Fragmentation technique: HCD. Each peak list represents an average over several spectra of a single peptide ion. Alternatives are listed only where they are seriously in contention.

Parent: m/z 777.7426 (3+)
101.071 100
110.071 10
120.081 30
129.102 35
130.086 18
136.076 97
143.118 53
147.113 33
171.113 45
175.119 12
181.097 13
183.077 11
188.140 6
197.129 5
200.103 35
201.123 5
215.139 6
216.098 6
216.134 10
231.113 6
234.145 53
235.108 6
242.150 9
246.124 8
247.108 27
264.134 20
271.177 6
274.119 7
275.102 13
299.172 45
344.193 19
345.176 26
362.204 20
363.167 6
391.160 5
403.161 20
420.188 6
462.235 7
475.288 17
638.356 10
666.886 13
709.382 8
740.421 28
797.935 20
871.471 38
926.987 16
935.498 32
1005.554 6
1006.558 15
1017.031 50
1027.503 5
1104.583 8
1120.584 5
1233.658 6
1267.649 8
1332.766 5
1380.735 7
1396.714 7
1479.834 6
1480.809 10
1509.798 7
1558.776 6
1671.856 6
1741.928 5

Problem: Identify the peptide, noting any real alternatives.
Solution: VAQYQFDFGLRPSLAYLQSK (99%)

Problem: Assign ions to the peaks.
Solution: 101.07 (imm(Q)) | 120.08 (imm(F)) | 129.10 (y1-H2O) | 130.09 (y1-NH3) | 136.08 (imm(Y)) | 143.12 (a2) | 147.11 (y1) | 171.11 (b2) | 200.10 (int(AQ)) | 201.12 (int(SL)) | 216.10 (int(QS)) | 216.13 (y2-H2O) | 234.15 (y2) | 235.11 (int(AY)) | 242.15 (int(LQ)) | 271.18 (a3) | 299.17 (b3) | 344.19 (y3-H2O) | 345.18 (y3-NH3) | 362.20 (y3) | 363.17 (int(AQY)) | 391.16 (int(QFD)) | 420.19 (int(QYQ)) | 462.24 (b4) | 475.29 (y4) | 638.36 (y5) | 666.89 (y12 2+) | 709.38 (y6) | 740.42 (y13 2+) | 797.94 (y14 2+) | 871.47 (y15 2+) | 926.99 (y16-NH3 2+) | 935.50 (y16 2+) | 1006.56 (y9) | 1017.03 (y17 2+) | 1332.77 (y12) | 1479.83 (y13) | 1741.93 (y15)

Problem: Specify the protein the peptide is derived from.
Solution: Outer membrane porin C (ompC, P06996), residues 283 to 302.

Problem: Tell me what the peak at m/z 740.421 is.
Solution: You are looking at y13 2+ at m/z 740.421, which corresponds to the last 13 residues (FGLRPSLAYLQSK), charge 2+.

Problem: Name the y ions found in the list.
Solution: y1, y2, y3, y4, y5, y6, y9, y12, y13, y14, y15, y16 and y17.